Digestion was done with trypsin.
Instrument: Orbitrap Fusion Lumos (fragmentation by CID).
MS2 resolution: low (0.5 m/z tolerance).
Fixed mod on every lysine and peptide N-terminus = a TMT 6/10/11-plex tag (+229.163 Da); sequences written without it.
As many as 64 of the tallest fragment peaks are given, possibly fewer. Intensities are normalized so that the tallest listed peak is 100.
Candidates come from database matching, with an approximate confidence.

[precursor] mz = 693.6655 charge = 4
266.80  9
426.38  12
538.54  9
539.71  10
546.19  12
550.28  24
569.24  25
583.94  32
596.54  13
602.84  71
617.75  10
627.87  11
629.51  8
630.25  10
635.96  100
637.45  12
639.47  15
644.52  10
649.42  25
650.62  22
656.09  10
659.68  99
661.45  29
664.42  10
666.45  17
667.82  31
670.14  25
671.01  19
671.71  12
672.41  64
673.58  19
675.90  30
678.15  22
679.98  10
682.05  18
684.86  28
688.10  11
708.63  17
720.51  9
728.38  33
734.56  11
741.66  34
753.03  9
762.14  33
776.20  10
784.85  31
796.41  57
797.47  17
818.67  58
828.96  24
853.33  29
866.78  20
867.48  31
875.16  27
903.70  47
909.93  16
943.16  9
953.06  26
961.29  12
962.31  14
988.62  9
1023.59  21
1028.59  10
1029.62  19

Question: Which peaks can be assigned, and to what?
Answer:
- 550.28: y4
- 649.42: y5
- 675.90: b8²⁺
- 762.14: b10²⁺
- 796.41: y6
- 797.47: y6 13C
- 818.67: b11²⁺
- 867.48: y7
- 875.16: b12²⁺
- 903.70: b13²⁺
- 953.06: b14²⁺
- 988.62: b15²⁺
- 1023.59: y9

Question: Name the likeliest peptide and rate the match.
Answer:
1) KPNLILNVDGLIGVAFVDM[Oxidation]LR (prob. 0.99)